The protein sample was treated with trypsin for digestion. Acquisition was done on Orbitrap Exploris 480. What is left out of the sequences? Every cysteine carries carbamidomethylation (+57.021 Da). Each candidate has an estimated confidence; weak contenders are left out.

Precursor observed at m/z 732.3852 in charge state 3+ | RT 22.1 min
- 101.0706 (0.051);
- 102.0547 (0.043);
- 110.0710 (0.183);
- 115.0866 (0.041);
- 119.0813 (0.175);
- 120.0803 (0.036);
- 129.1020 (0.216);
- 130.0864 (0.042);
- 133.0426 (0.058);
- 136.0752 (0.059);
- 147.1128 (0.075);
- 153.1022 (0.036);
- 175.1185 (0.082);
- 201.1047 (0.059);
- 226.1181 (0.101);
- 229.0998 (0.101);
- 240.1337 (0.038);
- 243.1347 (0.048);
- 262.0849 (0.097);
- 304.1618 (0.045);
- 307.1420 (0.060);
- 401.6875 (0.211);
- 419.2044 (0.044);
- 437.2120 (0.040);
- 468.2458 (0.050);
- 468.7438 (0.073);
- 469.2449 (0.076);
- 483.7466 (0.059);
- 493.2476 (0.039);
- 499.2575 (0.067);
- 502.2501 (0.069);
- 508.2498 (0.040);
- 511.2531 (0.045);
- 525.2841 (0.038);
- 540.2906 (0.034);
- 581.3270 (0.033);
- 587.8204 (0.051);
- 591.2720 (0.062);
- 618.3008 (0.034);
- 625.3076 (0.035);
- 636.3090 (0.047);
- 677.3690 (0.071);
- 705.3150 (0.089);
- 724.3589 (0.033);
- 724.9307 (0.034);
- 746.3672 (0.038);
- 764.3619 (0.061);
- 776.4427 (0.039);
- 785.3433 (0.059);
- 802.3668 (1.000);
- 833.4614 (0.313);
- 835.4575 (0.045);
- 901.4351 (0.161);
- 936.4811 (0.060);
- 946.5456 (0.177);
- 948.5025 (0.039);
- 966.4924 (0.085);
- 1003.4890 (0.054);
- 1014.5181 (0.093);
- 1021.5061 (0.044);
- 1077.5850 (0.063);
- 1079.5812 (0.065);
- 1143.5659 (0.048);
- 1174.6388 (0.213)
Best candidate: EGIHAQQKEPMIGVNQLFR [almost certain]
Mass error: +0.9 ppm
Intensity explained: 34%
Cleavages seen: 12 of 18
Precursor neutral mass: 2194.134 Da
Assignments: 101.0706 imm. Q, 102.0547 a1, 110.0710 imm. H, 120.0803 imm. F, 175.1185 y1, 419.2044 b4-H2O, 437.2120 b4, 502.2501 b9-H2O(2+), 508.2498 b5, 511.2531 b9(2+), 587.8204 y10(2+), 618.3008 b6-H2O, 625.3076 b11(2+), 636.3090 b6, 677.3690 y5, 746.3672 b7-H2O, 764.3619 b7, 776.4427 y6, 833.4614 y7, 835.4575 y14-H2O(2+), 946.5456 y8, 948.5025 y16(2+), 1003.4890 b9-H2O, 1021.5061 b9, 1077.5850 y9, 1174.6388 y10